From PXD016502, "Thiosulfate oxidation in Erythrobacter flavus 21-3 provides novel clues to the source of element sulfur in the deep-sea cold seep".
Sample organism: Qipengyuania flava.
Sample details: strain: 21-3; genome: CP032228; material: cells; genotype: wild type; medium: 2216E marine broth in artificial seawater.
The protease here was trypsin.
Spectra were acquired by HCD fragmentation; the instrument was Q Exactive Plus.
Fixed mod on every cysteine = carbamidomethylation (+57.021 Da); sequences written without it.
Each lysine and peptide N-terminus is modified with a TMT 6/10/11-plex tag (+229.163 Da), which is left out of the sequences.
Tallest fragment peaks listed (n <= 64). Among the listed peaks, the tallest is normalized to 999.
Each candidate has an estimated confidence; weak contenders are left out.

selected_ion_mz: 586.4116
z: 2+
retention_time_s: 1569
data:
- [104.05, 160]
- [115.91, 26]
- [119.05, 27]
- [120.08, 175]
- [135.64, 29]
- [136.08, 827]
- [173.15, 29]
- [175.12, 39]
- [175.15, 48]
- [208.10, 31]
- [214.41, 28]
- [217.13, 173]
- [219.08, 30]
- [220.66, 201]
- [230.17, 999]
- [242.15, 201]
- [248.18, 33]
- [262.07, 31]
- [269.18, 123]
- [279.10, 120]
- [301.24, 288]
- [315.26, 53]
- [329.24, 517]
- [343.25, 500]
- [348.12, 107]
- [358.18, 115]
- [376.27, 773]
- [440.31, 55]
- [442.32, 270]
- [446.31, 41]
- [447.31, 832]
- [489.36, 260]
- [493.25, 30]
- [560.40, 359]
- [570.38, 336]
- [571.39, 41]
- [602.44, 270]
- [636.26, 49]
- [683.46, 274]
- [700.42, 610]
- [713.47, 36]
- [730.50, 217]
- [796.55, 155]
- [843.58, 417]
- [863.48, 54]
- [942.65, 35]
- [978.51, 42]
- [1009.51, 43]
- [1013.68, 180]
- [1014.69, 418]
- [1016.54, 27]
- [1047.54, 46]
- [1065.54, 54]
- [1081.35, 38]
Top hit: GIVALIK [65%]; else none of these [35%]
Labelled peaks:
230.17  tag ion
376.27  y1
489.36  y2
570.38  b4
602.44  y3
683.46  b5
796.55  b6
Likely also present: IPPYYDSMIAK/3 at m/z 586.00, with b2 440.31, y2 447.31, y3 560.40, b4 700.42, b6 978.51, b7 1065.54